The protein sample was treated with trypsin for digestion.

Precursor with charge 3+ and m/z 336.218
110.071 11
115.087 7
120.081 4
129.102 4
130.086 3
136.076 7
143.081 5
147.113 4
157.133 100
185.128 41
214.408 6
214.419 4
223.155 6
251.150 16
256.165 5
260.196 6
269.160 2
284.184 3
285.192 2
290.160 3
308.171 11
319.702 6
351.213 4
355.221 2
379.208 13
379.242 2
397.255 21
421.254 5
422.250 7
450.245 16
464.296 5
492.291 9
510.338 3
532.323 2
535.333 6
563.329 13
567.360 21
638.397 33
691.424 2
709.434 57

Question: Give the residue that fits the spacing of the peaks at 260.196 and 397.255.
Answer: The observed gap, 137.059, agrees with the residue mass of histidine (H), 137.059.

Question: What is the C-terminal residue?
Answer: Lysine, written K.

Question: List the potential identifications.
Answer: LAIAAGIHLK (confidence 99%)

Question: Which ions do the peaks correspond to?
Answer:
147.113: y_1 +K
260.196: y_2 +L
397.255: y_3 +H
510.338: y_4 +I
567.360: y_5 +G
284.184: y_5++
638.397: y_6 +A
319.702: y_6++
709.434: y_7 +A
355.221: y_7++
185.128: b_2 +LA
129.102: y_1-H2O
130.086: y_1-NH3
379.242: y_3-H2O
157.133: a_2
115.087: int(AA-CO)
143.081: int(AA)
223.155: int(IH-CO)
251.150: int(IH)
256.165: int(AIA)
308.171: int(GIH)
379.208: int(AGIH)
421.254: int(GIHL)
110.071: imm. H

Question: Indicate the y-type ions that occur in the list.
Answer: y1, y2, y3, y4, y5, y6 and y7.